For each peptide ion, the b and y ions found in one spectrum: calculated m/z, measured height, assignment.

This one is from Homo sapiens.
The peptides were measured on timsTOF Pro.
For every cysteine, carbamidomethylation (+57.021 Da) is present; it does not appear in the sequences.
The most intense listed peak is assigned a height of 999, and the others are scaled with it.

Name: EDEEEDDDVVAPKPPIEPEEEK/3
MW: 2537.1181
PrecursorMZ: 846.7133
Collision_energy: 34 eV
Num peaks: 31
245.077 484 b2
276.155 299 y2
374.119 229 b3
405.198 154 y3
503.162 533 b4
534.266 348 y9(2+)
598.314 449 y10(2+)
631.293 273 y5
632.205 198 b5
646.840 541 y11(2+)
682.359 999 y12(2+)
731.893 524 y13(2+)
747.232 176 b6
760.336 97 y6
781.427 511 y14(2+)
838.941 229 y15(2+)
896.454 114 y16(2+)
953.968 444 y17(2+)
954.423 220 b17(2+)
970.473 308 y8
977.285 202 b8
1018.489 422 y18(2+)
1067.526 216 y9
1076.354 339 b9
1083.010 489 y19(2+)
1147.531 224 y20(2+)
1175.422 246 b10
1205.045 101 y21(2+)
1246.459 233 b11
1292.673 145 y11
1676.874 92 y15

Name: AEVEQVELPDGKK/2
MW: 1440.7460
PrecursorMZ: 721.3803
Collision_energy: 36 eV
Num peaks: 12
300.155 999 b3
332.229 648 y3
429.198 461 b4
447.256 538 y4
544.309 483 y5
557.257 296 b5
657.393 285 y6
786.436 274 y7
885.504 538 y8
995.504 220 b9
1013.563 714 y9
1142.605 340 y10

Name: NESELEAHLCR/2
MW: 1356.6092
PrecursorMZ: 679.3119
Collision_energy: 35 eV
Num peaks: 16
244.093 247 b2
331.125 208 b3
335.150 361 y2
448.234 682 y3
460.167 351 b4
573.251 272 b5
585.293 999 y4
656.330 500 y5
702.294 430 b6
773.331 198 b7
785.372 574 y6
898.456 277 y7
910.390 114 b8
1023.474 232 b9
1027.499 262 y8
1114.531 311 y9

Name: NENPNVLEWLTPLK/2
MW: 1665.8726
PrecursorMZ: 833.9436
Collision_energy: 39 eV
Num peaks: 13
244.093 884 b2
357.250 999 y3
358.136 682 b3
458.297 461 y4
571.381 423 y5
668.300 317 b6
757.461 500 y6
886.503 528 y7
910.427 230 b8
999.587 528 y8
1098.656 96 y9
1212.699 96 y10
1309.751 96 y11

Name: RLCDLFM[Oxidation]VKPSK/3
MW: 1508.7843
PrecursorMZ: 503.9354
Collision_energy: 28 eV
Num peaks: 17
270.192 33 b2
273.129 270 b4(2+)
331.198 486 y3
403.205 202 b6(2+)
426.736 350 y7(2+)
430.223 320 b3
459.293 130 y4
483.278 184 y8(2+)
545.250 516 b4
558.361 237 y5
638.831 148 b10(2+)
658.334 999 b5
705.396 424 y6
805.403 127 b6
852.465 187 y7
952.438 92 b7
1051.506 157 b8

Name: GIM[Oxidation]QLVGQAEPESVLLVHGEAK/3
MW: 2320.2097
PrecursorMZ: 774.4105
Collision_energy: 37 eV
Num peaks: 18
318.148 565 b3
377.216 535 y7(2+)
446.207 726 b4
541.273 222 y5
559.291 313 b5
639.856 484 y12(2+)
640.341 504 y6
658.359 868 b6
753.425 605 y7
803.925 232 y15(2+)
832.436 999 y16(2+)
866.509 979 y8
881.970 454 y17(2+)
938.512 515 y18(2+)
965.578 545 y9
1002.542 807 y19(2+)
1181.652 252 y11
1278.705 121 y12

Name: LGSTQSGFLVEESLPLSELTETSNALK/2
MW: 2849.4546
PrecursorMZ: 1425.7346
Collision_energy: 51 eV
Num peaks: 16
445.277 826 y4
487.251 400 b5
532.309 693 y5
574.283 679 b6
631.305 306 b7
633.357 346 y6
762.399 533 y7
778.373 879 b8
863.447 759 y8
976.531 999 y9
990.525 333 b10
1105.573 599 y10
1248.611 746 b12
1335.643 746 b13
1448.727 373 b14
1602.859 200 y15

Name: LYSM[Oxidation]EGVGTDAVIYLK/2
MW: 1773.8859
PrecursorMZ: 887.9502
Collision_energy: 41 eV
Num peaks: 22
277.155 749 b2
364.187 999 b3
423.260 929 y3
511.222 609 b4
536.344 959 y4
635.413 210 y5
640.265 300 b5
697.286 490 b6
706.450 769 y6
796.355 480 b7
821.477 480 y7
853.376 500 b8
922.524 979 y8
979.546 649 y9
1069.451 230 b10
1078.614 490 y10
1135.636 480 y11
1140.488 200 b11
1239.556 120 b12
1264.678 529 y12
1352.640 370 b13
1498.746 200 y14

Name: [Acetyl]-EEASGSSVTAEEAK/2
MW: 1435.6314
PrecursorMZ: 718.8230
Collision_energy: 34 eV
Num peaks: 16
218.150 433 y2
301.103 470 b2
347.193 566 y3
372.140 602 b3
459.172 686 b4
476.235 722 y4
547.272 626 y5
603.226 120 b6
648.320 795 y6
747.388 819 y7
789.326 626 b8
834.420 999 y8
921.452 698 y9
978.474 313 y10
1065.506 481 y11
1136.543 132 y12

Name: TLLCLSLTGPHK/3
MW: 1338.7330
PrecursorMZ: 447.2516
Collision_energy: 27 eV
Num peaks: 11
284.172 546 y2
381.224 367 y3
438.246 453 y4
488.254 406 b4
506.766 453 y9(2+)
539.294 375 y5
652.378 312 y6
688.370 78 b6
739.410 999 y7
852.494 86 y8
1012.524 445 y9